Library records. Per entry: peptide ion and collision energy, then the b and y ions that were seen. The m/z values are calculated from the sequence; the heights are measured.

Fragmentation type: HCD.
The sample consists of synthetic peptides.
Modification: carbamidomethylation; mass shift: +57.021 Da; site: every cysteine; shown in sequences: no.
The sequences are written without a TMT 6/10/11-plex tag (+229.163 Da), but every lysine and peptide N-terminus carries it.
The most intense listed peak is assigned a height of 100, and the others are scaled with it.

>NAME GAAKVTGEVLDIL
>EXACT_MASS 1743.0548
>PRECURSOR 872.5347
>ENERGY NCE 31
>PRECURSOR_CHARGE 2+
Ion m/z	Relative	Annotation
245.1860	1	y2
493.8236	2	b6 2+
586.8556	14	b8 2+
636.3898	19	b9 2+
692.9318	17	b10 2+
750.4453	100	b11 2+
806.9874	26	b12 2+
1172.7040	1	b8
1271.7723	1	b9

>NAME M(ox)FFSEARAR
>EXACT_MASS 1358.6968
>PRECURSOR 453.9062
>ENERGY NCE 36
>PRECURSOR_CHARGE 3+
Ion m/z	Relative	Annotation
175.1190	21	y1
201.6322	1	y3 2+
237.1508	100	y4 2+
246.1561	11	y2
301.6721	11	y5 2+
345.1881	4	y6 2+
377.2056	10	b1
418.7223	5	y7 2+
473.2943	4	y4
492.2565	20	y8 2+
524.2740	9	b2
602.3369	3	y5
689.3689	6	y6
758.3745	1	b4
836.4373	3	y7
983.5057	3	y8

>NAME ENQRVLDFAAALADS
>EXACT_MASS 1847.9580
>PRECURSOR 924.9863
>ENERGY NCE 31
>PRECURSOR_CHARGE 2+
Ion m/z	Relative	Annotation
106.0499	1	y1
221.0768	6	y2
292.1139	3	y3
359.2128	7	b1
405.1980	4	y4
473.2557	2	b2
476.2351	2	y5
542.8011	52	b7 2+
616.3353	8	b8 2+
651.8538	19	b9 2+
687.3724	46	b10 2+
722.8909	100	b11 2+
757.4154	3	b4
779.4330	73	b12 2+
814.9515	39	b13 2+
856.4838	1	b5
872.4650	71	b14 2+
969.5679	2	b6
1084.5948	10	b7
1231.6632	2	b8
1302.7003	2	b9
1373.7374	3	b10
1444.7745	4	b11

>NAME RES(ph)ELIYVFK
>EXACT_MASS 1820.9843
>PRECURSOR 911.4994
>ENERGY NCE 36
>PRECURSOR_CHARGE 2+
Ion m/z	Relative	Annotation
376.2757	100	y1
386.2713	49	b1
515.3139	16	b2
523.3442	82	y2
622.4125	37	y3
785.4759	47	y4
898.5599	16	y5
1011.6440	12	y6

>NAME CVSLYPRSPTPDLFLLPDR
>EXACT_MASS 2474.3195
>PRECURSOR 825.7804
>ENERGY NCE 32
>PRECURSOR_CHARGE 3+
Ion m/z	Relative	Annotation
175.1190	82	y1
387.1987	18	y3
390.2009	22	b1
489.2693	10	b2
500.2827	7	y4
543.3031	5	y9 2+
553.3049	37	b7 2+
576.3013	8	b3
596.8209	16	b8 2+
613.3668	4	y5
689.3854	21	b4
695.8712	11	b10 2+
760.4352	10	y6
801.9110	100	b12 2+
812.4463	11	y14 2+
852.4487	29	b5
858.4531	16	b13 2+
873.5193	49	y7
931.9872	22	b14 2+
950.5200	3	y16 2+
988.5462	28	y8
994.0360	9	y17 2+
1043.5702	7	y18 2+
1045.0713	20	b16 2+
1085.5990	10	y9
1151.1112	20	b18 2+
1283.6995	11	y11
1370.7314	6	y12